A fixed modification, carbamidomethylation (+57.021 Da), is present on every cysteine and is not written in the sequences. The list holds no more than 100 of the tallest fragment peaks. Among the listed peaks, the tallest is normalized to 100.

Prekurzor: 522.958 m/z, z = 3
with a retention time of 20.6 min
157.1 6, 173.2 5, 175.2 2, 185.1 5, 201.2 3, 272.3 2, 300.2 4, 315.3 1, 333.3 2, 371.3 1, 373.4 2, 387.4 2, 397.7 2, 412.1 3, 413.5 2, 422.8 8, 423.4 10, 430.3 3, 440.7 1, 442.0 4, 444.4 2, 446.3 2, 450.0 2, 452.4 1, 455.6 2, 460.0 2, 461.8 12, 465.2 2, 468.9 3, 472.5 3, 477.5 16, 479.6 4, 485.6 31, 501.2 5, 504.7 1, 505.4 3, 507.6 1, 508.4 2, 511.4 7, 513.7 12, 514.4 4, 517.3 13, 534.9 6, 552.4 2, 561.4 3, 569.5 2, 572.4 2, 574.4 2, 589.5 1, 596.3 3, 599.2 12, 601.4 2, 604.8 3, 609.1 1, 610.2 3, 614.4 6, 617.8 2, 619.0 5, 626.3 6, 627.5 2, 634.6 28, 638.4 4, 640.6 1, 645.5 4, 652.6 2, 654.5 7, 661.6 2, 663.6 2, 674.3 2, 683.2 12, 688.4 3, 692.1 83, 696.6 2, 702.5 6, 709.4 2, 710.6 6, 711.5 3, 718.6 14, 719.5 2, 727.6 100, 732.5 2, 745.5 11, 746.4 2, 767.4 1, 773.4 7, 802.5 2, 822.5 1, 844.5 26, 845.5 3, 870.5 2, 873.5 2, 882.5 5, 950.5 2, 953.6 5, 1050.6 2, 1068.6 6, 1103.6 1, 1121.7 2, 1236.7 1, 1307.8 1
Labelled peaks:
157.1 a2
185.1 b2
300.2 b3
333.3 y3
373.4 y7^2+
423.4 y12^3+
442.0 y8^2+
461.8 y13^3+
477.5 y9^2+
485.6 y14^3+
517.3 prec-18^3+
534.9 y10^2+
561.4 b11^2+
596.3 b6-18
599.2 y11^2+
614.4 b6
634.6 y12^2+
661.6 b13^2+
683.2 y13-18^2+
688.4 y6
692.1 y13^2+
718.6 y14-18^2+
727.6 y14^2+
745.5 y7
746.4 y7 isotope
882.5 y8
953.6 y9
1068.6 y10
Peptide candidates: {"IADAKDAHGNKLSVK": "99%"}
Molecular formula: C67H115N21O22 | Calculated mass: 1565.8526 Da | Explained intensity: 64% | Backbone bonds with an ion: 12 of 14 | Observed mass: 1565.852 Da

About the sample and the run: Sample conditions: run type: fraction series; organism: Candidatus Nanohaloarchaeum antarcticus with Halorubrum lacusprofundi (enrichment co-culture); material: cells (whole cell protein extract); extract: SDS-PAGE gel slice, in-gel trypsin digest; fraction: gel slice 52-95 kDa. The proteins underwent trypsin digestion. Tandem mass spectra were obtained on Orbitrap Fusion Lumos. The fragment scans are low resolution (about ±0.5 m/z).